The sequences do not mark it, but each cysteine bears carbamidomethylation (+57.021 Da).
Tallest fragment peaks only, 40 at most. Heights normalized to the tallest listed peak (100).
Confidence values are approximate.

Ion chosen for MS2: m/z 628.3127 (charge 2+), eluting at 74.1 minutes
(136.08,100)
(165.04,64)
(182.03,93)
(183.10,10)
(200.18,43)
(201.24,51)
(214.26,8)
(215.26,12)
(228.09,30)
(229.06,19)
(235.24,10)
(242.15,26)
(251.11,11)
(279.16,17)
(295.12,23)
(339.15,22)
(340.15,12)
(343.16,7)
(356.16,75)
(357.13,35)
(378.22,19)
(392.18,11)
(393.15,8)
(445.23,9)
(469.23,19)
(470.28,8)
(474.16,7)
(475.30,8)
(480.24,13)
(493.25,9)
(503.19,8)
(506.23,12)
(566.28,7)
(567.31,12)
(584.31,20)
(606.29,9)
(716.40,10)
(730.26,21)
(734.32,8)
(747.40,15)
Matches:
* NLQLDYVDLY 99%
Calculated monoisotopic mass: 1254.6132 Da
Error: -1.9 ppm
Matched intensity: 63%
Cleavages seen: 7 of 9
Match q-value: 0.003
Observed mass: 1254.611 Da
Peptide ends: one end was not made by the enzyme
Peak labels: 136.08 imm. Y | 182.03 y1 | 356.16 b3 | 165.04 y1-NH3 | 200.18 a2 | 228.09 b2 | 295.12 y2 | 339.15 b3-NH3 | 730.26 b6-NH3 | 584.31 b5 | 469.23 b4 | 747.40 b6 | 567.31 b5-NH3 | 392.18 y3-H2O | 470.28 b4 isotope | 566.28 b5-H2O

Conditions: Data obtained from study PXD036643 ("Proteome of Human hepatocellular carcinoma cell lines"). The sample was prepared from Homo sapiens. Experimental condition: run type: fraction series; strain: HCCLM3; material: cultured cells; health: hepatocellular carcinoma; medium: DMEM with 10% fetal bovine serum; extract: whole-cell lysate tryptic peptides, high-pH reversed-phase fractionated; fraction: 3. The proteins were cleaved with trypsin. Fragmentation by HCD; spectra measured on Q Exactive HF. The fragment scans are low resolution (about ±0.5 m/z).